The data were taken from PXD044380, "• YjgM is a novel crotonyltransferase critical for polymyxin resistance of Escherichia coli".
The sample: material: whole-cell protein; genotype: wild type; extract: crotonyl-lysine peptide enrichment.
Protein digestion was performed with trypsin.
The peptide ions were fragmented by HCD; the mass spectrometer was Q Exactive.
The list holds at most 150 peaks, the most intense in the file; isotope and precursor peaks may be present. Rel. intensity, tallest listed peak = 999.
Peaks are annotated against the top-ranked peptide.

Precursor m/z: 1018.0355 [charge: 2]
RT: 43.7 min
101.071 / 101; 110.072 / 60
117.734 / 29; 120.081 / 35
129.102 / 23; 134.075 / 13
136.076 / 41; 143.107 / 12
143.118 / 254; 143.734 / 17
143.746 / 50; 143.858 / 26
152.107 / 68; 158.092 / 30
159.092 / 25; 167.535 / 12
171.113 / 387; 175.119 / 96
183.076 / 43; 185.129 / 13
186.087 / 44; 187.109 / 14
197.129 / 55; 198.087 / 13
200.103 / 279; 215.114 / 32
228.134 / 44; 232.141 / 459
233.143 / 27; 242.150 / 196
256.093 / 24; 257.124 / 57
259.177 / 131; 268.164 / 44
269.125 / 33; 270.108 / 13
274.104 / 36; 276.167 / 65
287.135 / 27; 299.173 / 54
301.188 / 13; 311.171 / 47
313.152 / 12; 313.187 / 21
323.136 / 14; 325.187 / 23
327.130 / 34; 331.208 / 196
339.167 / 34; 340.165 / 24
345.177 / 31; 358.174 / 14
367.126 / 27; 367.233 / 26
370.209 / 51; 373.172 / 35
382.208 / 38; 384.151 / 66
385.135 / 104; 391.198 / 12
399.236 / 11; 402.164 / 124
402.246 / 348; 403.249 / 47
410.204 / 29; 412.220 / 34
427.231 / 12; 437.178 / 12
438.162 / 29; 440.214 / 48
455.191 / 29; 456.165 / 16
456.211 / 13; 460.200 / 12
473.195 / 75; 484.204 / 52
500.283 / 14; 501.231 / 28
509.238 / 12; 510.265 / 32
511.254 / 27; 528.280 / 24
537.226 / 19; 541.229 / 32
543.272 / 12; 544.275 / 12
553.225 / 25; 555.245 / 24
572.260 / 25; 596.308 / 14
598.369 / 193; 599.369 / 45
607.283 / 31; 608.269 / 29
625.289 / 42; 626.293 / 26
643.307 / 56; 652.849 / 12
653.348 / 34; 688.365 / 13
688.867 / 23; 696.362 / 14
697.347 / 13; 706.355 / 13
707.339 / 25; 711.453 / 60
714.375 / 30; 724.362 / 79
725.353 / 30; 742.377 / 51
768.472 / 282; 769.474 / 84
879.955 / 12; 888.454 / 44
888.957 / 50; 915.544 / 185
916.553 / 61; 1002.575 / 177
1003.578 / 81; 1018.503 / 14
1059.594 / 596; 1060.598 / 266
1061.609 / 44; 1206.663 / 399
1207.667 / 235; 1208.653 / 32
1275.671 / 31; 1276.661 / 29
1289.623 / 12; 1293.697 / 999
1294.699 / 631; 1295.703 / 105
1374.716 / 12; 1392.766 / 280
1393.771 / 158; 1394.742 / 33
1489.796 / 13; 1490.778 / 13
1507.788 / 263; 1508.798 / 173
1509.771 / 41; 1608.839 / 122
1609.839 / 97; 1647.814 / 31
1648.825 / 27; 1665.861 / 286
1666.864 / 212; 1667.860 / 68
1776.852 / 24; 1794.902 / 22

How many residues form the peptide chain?
A total of 20 residues.

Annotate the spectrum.
175.119,y1 +R
232.141,y2 +G
331.208,y3 +V
402.246,y4 +A
598.369,y5 +K[+68.0262]
711.453,y6 +L
768.472,y7 +G
915.544,y8 +F
1002.575,y9 +S
1059.594,y10 +G
1206.663,y11 +F
1293.697,y12 +S
1392.766,y13 +V
1507.788,y14 +D
1608.839,y15 +T
1665.861,y16 +G
171.113,b2 +GL
242.150,b3 +A
370.209,b4 +Q
427.231,b5 +G
528.280,b6 +T
643.307,b7 +D
742.377,b8 +V
158.092,y1-17
215.114,y2-17
1490.778,y14-17
888.454,y17-18^2
410.204,b5-17
510.265,b6-18
511.254,b6-17
625.289,b7-18
724.362,b8-18
725.353,b8-17
143.118,a2
399.236,a5
500.283,a6
714.375,a8
185.129,internal LA
186.087,internal QG
187.109,internal VS
200.103,internal AQ
228.134,internal AVG
256.093,internal GTD-18
257.124,internal AQG
268.164,internal K[+68.0262]A
269.125,internal QGT-18
274.104,internal GTD
287.135,internal QGT
313.187,internal LAQ
358.174,internal AQGT
367.233,internal GLK[+68.0262]
373.172,internal GTDV
391.198,internal VSFG
402.164,internal QGTD
101.071,Q immonium
120.081,F immonium
233.143,y2 isotope
403.249,y4 isotope
599.369,y5 isotope
626.293,b7-18 isotope
769.474,y7 isotope
888.957,y17-18^2 isotope
916.553,y8 isotope
1003.578,y9 isotope
1060.598,y10 isotope
1061.609,y10 2nd isotope
1207.667,y11 isotope
1294.699,y12 isotope
1295.703,y12 2nd isotope
1393.771,y13 isotope
1508.798,y14 isotope
1609.839,y15 isotope
1666.864,y16 isotope
1667.860,y16 2nd isotope

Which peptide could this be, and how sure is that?
1) GLAQGTDVSFGSFGLK[+68.0262]AVGR (near certain, 99%)

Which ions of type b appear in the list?
b2, b3, b4, b5, b6, b7 and b8.